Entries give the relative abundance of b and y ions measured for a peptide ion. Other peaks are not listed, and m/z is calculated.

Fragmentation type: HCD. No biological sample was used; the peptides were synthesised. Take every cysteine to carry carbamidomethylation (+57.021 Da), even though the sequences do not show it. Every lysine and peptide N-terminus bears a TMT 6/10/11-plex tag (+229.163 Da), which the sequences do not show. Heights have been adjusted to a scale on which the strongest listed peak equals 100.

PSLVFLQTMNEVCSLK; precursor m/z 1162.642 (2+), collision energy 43
376.2757	59	y_1
414.2550	90	b_2
489.3598	20	y_2
527.3391	100	b_3
576.3918	18	y_3
626.4075	98	b_4
736.4225	24	y_4
773.4759	61	b_5
835.4909	13	y_5
886.5599	25	b_6
964.5335	4	y_6
1014.6185	14	b_7
1209.6169	6	y_8
1310.6646	5	y_9

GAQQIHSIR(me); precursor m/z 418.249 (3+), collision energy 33
189.1346	39	y_1
263.6584	49	y_4²⁺
287.1917	3	b_1
302.2187	5	y_2
320.2005	5	y_5²⁺
358.2288	36	b_2
389.2507	68	y_3
432.7481	3	b_6²⁺
476.2641	3	b_7²⁺
486.2874	69	b_3
526.3096	100	y_4
614.3459	71	b_4
639.3937	21	y_5
727.4300	19	b_5
767.4523	5	y_6

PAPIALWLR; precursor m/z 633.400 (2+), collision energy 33
175.1190	99	y_1
288.2030	8	y_2
327.2230	3	b_1
398.2601	100	b_2
434.7738	3	y_7²⁺
474.2823	5	y_3
495.3128	3	b_3
587.3664	5	y_4
608.3969	19	b_4
658.4035	7	y_5
679.4340	52	b_5
771.4875	3	y_6
792.5181	89	b_6
868.5403	76	y_7
939.5775	15	y_8
978.5974	29	b_7
1091.6815	20	b_8

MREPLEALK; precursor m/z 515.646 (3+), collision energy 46
259.1595	54	b_2²⁺
323.6808	15	b_3²⁺
361.2107	33	b_1
372.2072	20	b_4²⁺
376.2757	100	y_1
428.7492	10	b_5²⁺
489.3598	51	y_2
493.2705	61	b_6²⁺
517.3118	18	b_2
528.7891	13	b_7²⁺
560.3969	48	y_3
585.3311	5	b_8²⁺
646.3544	10	b_3
689.4395	28	y_4
743.4072	7	b_4
802.5236	7	y_5
856.4912	7	b_5
899.5764	11	y_6
985.5338	34	b_6
1056.5709	10	b_7
1169.6550	3	b_8

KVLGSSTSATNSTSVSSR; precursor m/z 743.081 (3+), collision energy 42
175.1190	83	y_1
262.1510	22	y_2
294.2177	93	b_1²⁺
343.7519	100	b_2²⁺
349.1830	39	y_3
400.2939	81	b_3²⁺
428.8047	73	b_4²⁺
448.2514	24	y_4
472.3207	85	b_5²⁺
515.8367	92	b_6²⁺
535.2834	41	y_5
566.3605	66	b_7²⁺
587.4281	44	b_1
609.8765	85	b_8²⁺
636.3311	21	y_6
645.3951	43	b_9²⁺
686.4965	20	b_2
695.9189	24	b_10²⁺
723.3632	41	y_7
752.9404	14	b_11²⁺
796.4564	4	b_12²⁺
799.5806	12	b_3
837.4061	42	y_8
856.6021	11	b_4
938.4537	39	y_9
943.6341	7	b_5
1009.4909	23	y_10
1027.0625	6	b_17²⁺
1030.6661	6	b_6
1096.5229	27	y_11
1131.7137	4	b_7
1197.5706	12	y_12
1218.7458	4	b_8
1284.6027	8	y_13
1289.7830	4	b_9
1371.6346	5	y_14
1428.6561	13	y_15
1541.7401	9	y_16
1640.8086	4	y_17

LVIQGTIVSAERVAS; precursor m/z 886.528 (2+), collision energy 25
343.2543	63	b_1
432.2565	23	y_4
442.3227	63	b_2
555.4067	49	b_3
683.4653	37	b_4
719.3682	20	y_7
740.4868	9	b_5
748.9536	33	b_12²⁺
798.4877	31	b_13²⁺
818.4366	20	y_8
834.0063	100	b_14²⁺
841.5345	12	b_6
931.5208	7	y_9
954.6185	15	b_7
1053.6869	24	b_8
1089.5898	34	y_11
1217.6484	23	y_12
1330.7325	29	y_13
1340.7987	7	b_11
1429.8009	17	y_14

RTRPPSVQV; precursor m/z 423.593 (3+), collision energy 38
118.0863	31	y_1
193.6393	3	b_1²⁺
246.1448	2	y_2
322.2137	7	b_3²⁺
370.7401	2	b_4²⁺
386.2713	4	b_1
419.2664	9	b_5²⁺
462.7825	100	b_6²⁺
512.3167	62	b_7²⁺
576.3459	22	b_8²⁺
643.4201	4	b_3

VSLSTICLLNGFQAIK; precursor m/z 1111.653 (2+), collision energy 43
329.2386	69	b_1
376.2757	100	y_1
416.2707	96	b_2
489.3598	38	y_2
529.3547	48	b_3
560.3969	33	y_3
616.3867	62	b_4
688.4555	22	y_4
717.4344	65	b_5
830.5185	43	b_6
835.5239	10	y_5
892.5453	16	y_6
990.5491	61	b_7
1006.5883	10	y_7
1103.6332	18	b_8
1392.7871	9	y_10